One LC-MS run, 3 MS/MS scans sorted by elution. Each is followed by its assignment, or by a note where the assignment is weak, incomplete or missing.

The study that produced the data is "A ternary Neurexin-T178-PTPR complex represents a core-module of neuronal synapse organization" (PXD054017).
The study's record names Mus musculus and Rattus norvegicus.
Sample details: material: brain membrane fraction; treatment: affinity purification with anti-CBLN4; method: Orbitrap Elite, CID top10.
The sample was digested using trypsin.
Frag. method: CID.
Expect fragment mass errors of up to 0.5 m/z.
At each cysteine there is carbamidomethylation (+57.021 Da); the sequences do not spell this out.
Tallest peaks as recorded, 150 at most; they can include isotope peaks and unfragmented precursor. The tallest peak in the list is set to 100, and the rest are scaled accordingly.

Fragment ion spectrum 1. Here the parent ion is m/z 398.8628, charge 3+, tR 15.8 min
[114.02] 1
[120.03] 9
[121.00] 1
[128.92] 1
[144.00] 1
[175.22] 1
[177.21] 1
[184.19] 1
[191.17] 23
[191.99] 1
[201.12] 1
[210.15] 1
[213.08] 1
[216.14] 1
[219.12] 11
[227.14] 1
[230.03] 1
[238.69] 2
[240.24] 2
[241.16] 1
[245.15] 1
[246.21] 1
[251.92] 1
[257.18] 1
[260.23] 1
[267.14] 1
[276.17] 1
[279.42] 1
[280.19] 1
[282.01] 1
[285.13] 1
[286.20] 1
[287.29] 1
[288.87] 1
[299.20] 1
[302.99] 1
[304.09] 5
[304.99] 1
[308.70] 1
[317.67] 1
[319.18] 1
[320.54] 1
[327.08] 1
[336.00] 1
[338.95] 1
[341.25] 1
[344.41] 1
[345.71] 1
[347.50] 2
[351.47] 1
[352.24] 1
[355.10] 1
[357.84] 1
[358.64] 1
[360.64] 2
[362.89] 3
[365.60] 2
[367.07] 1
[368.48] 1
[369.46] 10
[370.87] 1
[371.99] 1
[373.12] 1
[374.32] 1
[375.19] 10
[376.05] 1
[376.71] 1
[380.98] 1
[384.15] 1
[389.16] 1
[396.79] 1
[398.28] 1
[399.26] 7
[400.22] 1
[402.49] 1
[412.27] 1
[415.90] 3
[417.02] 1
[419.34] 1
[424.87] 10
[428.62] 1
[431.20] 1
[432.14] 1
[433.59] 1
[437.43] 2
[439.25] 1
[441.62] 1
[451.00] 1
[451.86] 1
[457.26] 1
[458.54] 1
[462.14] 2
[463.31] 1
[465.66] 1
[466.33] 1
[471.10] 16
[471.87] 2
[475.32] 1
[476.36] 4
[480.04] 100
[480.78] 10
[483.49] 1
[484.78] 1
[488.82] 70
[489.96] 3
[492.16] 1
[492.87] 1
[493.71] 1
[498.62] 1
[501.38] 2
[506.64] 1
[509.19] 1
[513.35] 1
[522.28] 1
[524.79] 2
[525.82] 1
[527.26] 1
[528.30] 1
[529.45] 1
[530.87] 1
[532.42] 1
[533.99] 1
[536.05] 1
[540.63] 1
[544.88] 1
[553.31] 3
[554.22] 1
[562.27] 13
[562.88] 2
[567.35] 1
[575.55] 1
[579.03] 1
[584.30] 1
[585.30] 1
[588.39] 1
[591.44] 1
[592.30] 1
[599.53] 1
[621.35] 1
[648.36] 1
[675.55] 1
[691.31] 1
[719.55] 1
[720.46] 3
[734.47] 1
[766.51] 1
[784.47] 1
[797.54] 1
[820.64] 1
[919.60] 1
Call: AFQKEDTAER
ID confidence: 99%
PTMs: none
Calculated monoisotopic mass: 1193.5677 Da
Backbone bonds with an ion: 7 of 9
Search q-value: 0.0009
Neutral mass: 1193.567 Da
Annotation: 120.03 Imm-F, 191.17 a2, 219.12 b2, 304.09 y2, 369.46 y9-H2O 3+, 375.19 y3, 376.05 y3 M+1, 415.90 y7-H2O 2+, 424.87 y7 2+, 476.36 y4, 480.04 y8-H2O 2+, 488.82 y8 2+, 553.31 y9-H2O 2+, 562.27 y9 2+, 720.46 y6

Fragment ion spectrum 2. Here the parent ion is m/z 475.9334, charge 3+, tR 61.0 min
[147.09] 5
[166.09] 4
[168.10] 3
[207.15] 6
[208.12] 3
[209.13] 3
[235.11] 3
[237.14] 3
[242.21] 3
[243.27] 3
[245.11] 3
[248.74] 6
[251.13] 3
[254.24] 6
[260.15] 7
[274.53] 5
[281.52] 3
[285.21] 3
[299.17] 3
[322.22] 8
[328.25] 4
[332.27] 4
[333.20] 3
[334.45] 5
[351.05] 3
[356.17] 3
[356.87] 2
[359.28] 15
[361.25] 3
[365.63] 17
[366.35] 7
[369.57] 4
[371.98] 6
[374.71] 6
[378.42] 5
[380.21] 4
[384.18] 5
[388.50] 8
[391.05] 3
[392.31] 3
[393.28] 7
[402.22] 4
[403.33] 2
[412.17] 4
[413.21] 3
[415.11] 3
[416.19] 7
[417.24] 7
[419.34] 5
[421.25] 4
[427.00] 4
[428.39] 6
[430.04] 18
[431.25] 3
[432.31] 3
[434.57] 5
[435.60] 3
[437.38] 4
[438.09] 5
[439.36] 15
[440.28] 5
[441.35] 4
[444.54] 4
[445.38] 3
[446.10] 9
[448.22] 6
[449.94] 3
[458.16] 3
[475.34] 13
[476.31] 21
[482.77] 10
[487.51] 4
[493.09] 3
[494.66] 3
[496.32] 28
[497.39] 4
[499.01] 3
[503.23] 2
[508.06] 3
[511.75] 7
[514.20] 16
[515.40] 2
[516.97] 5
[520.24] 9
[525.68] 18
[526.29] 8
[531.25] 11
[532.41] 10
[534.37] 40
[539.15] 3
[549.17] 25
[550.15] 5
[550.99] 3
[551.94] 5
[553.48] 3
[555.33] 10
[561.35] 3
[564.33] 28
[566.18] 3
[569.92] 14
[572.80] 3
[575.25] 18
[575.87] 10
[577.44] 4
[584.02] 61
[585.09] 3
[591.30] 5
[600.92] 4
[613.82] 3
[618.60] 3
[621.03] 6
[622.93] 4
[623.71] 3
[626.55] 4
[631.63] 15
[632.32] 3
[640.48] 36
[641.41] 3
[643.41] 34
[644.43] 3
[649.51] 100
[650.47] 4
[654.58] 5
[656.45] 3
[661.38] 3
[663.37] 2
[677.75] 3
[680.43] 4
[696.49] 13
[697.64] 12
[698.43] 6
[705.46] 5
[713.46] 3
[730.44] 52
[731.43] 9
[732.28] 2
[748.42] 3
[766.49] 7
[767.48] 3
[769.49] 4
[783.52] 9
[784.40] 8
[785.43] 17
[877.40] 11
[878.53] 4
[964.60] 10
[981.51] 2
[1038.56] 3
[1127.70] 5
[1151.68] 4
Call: KGIYSFSFHVIK
ID confidence: 99%
PTMs: none
Calculated monoisotopic mass: 1424.7816 Da
Backbone bonds with an ion: 10 of 11
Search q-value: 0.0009
Neutral mass: 1424.778 Da
Annotation: 147.09 y1, 260.15 y2, 299.17 b3, 322.22 y5 2+ or y8 3+, 359.28 y3, 365.63 y6 2+, 439.36 y7 2+, 482.77 y8 2+, 496.32 y4, 497.39 y4 M+1, 531.25 b5-H2O, 534.37 b9 2+, 549.17 b5, 550.15 b5 M+1, 555.33 y9-H2O 2+, 564.33 y9 2+, 575.25 b10-NH3 2+ or b10-H2O 2+, 584.02 b10 2+, 640.48 b11 2+, 643.41 y5, 644.43 y5 M+1, 649.51 y11 2+, 696.49 b6, 730.44 y6, 731.43 y6 M+1, 783.52 b7, 877.40 y7, 878.53 y7 M+1, 964.60 y8, 1127.70 y9

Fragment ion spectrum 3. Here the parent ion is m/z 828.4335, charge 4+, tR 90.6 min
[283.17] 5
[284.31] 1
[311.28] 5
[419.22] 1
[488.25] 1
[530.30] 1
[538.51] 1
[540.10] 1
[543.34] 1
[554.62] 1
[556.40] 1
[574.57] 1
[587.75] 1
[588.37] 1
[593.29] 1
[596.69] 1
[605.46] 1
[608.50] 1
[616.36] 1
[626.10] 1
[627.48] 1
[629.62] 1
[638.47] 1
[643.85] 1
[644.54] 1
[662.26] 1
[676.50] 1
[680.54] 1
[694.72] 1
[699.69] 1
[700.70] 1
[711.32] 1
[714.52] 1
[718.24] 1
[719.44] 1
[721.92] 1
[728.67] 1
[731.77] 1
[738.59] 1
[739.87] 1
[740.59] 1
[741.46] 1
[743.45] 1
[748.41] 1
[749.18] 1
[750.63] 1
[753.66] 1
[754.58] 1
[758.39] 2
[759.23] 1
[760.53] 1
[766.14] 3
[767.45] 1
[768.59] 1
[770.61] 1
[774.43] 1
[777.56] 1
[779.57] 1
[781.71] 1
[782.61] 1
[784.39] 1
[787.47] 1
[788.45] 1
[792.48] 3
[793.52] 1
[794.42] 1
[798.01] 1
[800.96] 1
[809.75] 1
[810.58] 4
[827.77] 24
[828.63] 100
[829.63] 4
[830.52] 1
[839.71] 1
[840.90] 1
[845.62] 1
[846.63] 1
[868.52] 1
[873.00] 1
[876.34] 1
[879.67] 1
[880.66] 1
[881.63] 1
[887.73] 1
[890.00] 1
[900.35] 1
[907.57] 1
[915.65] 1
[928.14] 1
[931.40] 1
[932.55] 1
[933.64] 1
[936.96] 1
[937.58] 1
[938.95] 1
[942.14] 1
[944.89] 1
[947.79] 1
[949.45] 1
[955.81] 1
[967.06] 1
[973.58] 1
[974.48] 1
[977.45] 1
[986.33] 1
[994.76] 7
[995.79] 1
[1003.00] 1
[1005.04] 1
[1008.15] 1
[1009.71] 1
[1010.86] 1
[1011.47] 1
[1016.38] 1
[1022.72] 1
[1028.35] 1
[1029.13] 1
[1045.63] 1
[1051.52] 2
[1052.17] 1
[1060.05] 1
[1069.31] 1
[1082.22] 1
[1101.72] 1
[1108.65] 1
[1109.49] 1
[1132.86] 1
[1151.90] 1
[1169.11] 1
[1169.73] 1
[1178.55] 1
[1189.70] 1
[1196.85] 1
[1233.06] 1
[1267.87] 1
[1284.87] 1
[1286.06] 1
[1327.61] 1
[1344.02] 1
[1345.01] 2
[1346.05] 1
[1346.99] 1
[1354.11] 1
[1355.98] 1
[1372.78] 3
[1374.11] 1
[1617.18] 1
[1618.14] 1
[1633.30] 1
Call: no confident match
Neutral mass: 3309.705 Da